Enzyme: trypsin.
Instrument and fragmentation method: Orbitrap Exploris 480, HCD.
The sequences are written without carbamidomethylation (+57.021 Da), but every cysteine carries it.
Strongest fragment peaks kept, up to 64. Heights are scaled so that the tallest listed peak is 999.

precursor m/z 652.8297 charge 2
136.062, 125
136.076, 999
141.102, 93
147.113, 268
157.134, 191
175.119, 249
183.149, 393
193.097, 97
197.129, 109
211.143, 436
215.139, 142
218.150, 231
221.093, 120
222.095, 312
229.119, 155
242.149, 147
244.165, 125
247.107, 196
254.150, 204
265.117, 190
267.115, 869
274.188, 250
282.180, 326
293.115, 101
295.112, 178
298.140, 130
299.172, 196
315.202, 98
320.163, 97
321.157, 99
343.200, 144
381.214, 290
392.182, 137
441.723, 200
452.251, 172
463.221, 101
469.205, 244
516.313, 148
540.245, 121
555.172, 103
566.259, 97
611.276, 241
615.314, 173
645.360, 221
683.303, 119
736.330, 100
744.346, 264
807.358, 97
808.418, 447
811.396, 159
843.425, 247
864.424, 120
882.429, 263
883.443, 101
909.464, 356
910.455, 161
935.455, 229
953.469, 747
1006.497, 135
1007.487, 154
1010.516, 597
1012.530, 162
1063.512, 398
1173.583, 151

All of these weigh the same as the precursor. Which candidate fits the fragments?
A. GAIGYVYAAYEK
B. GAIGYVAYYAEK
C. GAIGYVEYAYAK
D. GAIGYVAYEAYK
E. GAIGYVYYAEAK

The answer is C. The b and y ions that match come to 7 for A, 7 for B, 10 for C, 8 for D and 8 for E.

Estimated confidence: 0.99
Peak annotations:
immonium Y	136.076
y1	147.113
y2	218.150
b3	242.149
b4	299.172
internal GYV	320.163
y3	381.214
internal YVE	392.182
y4	452.251
internal VEYA	463.221
internal YAYA	469.205
y5	615.314
y7	843.425
y8	1006.497
y9	1063.512